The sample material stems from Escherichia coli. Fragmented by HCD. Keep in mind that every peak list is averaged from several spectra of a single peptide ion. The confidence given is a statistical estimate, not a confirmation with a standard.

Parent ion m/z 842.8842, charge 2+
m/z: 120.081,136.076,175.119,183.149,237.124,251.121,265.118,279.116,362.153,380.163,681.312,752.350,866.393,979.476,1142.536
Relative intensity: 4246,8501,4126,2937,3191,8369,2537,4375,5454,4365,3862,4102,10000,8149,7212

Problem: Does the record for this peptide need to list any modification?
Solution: Yes, the peptide carries carbamidomethylation on C9.

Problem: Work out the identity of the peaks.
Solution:
175.12	y1
681.31	y6
752.35	y7
866.39	y8
979.48	y9
1142.54	y10
279.12	b2
380.16	b3
362.15	b3-H2O
251.12	a2
237.12	int. TY-CO
265.12	int. TY
120.08	Imm-F
136.08	Imm-Y

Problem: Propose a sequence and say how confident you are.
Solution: MFTYYLNAC(cam)AGAFR
ID confidence: 99%

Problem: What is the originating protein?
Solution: Cyclopropane-fatty-acyl-phospholipid synthase (cfa, P0A9H7), residues 346 to 359.

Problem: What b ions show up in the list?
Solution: b2 and b3.

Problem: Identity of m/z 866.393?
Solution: That's y8 at m/z 866.393, in other words the last 8 residues (NACAGAFR), charge 1+.

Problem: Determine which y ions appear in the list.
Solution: y1, y6, y7, y8, y9 and y10.